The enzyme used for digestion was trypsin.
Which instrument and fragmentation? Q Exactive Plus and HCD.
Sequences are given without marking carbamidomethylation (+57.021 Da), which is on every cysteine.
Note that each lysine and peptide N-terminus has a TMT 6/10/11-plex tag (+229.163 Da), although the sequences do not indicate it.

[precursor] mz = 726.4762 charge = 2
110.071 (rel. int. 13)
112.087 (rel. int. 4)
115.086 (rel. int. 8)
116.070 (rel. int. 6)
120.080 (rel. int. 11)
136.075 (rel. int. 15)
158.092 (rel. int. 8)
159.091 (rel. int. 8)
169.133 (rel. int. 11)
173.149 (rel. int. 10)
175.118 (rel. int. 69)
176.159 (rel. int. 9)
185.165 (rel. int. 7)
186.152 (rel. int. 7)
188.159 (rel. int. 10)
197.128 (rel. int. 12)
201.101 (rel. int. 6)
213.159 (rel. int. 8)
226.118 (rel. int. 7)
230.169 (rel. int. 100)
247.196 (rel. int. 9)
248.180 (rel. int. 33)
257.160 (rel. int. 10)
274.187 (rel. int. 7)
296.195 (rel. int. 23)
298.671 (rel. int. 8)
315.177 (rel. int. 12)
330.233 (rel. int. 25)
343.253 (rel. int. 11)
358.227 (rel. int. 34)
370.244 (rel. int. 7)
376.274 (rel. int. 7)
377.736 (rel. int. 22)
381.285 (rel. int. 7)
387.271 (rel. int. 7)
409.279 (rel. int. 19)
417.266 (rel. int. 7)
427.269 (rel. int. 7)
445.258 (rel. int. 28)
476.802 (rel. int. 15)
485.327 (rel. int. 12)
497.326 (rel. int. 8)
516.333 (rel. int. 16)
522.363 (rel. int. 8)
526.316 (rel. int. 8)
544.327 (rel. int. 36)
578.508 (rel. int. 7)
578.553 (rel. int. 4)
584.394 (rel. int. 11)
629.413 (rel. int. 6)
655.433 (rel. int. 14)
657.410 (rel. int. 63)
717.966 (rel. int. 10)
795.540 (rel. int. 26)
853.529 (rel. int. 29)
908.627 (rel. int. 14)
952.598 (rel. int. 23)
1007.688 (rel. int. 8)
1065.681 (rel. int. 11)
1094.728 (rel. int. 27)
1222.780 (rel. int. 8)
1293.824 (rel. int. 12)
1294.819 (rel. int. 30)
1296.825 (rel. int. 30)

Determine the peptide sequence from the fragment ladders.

Given a precursor m/z of 726.4762 and a charge of 2+, the neutral mass equals 1450.938 Da.

y ladder, starting at 19.018 for water plus a proton, read from the C-terminus:
y1 175.118: +156.100 = R
y2 274.187: +99.069 = V
y3 387.271: +113.084 = L/I
y ion 795.540: +408.269 = a gap that this step does not resolve
y ion 908.627: +113.087 = L/I
y ion 1007.688: +99.061 = V
y ion 1094.728: +87.040 = S
Last y ion to MH+: 357.22 = Q with the terminal +229.16

b series, N-terminal end first, starting from the mass of a proton (1.007):
b1 358.227: +357.220 = Q with the terminal +229.16
b2 445.258: +87.031 = S
b3 544.327: +99.069 = V
b4 657.410: +113.083 = L/I
b6 853.529: +196.119 = a mass that would fit P + V
b7 952.598: +99.069 = V
b8 1065.681: +113.083 = L/I
Gap from the last b ion to MH+ - H2O: 368.25 = a gap that this step does not resolve

Together the steps give QSVL{196.119}VLLVR, with each open stretch written as its mass. Leu and Ile weigh the same, so both are written L.

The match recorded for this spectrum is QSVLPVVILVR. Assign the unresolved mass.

The gap of 196.119 is PV, calculated 196.121.
Calculated mass 1450.944 Da; observed 1450.938 Da.

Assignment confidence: 0.99
What each peak is: immonium R-NH3 112.087, y1-NH3 158.092, internal-PV-CO 169.133, y1 175.118, internal-VL-CO 185.165, internal-PV 197.128, internal-VL 213.159, whole tag 230.169, y2-NH3 257.160, y2 274.187, internal-PVV 296.195, a1 330.233, b1 358.227, y3-NH3 370.244, y3 387.271, internal-VLPV 409.279, a2 417.266, b2 445.258, a3 516.333, internal-PVVIL 522.363, b3-H2O 526.316, b3 544.327, a4 629.413, b4 657.410, precursor-NH3++ 717.966, y7 795.540, b6 853.529, y8 908.627, b7 952.598, y9 1007.688, b8 1065.681, y10 1094.728